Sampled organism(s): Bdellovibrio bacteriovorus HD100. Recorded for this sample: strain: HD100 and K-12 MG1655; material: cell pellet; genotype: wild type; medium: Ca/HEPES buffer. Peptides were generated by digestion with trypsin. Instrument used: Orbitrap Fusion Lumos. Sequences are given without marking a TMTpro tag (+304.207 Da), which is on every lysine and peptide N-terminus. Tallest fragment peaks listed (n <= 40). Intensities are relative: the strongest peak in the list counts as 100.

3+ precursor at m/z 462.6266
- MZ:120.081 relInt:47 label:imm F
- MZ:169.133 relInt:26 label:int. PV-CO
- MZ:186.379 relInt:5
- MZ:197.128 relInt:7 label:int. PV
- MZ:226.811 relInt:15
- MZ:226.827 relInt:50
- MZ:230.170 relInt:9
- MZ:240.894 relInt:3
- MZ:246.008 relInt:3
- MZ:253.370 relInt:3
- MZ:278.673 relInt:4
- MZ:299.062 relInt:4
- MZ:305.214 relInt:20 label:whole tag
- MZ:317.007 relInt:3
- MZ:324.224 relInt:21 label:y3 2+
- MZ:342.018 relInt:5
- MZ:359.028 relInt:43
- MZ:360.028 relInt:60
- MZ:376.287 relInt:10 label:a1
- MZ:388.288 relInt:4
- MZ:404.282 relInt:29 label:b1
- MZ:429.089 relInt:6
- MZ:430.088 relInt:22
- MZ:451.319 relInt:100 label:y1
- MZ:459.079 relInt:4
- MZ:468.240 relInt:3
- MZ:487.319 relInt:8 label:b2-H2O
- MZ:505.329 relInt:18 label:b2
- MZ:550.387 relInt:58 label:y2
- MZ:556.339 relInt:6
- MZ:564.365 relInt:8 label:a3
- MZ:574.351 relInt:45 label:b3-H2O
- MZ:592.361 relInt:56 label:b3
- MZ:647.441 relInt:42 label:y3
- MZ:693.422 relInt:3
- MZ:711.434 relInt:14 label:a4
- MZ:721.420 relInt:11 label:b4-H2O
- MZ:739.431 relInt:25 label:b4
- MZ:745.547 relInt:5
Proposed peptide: VTSFPVK, firm, 99%
Modified residues: only the fixed ones
Molecular formula: C53[13C]14H110N10[15N]4O16
Calculated mass: 1384.8575 Da
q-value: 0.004
Source protein: Uncharacterized protein (Bd0413, Q6MQP7)
Residues: 199-205
Taxon: Bdellovibrio bacteriovorus
Measured neutral mass: 1384.858 Da
Residues whose order the peaks leave open: none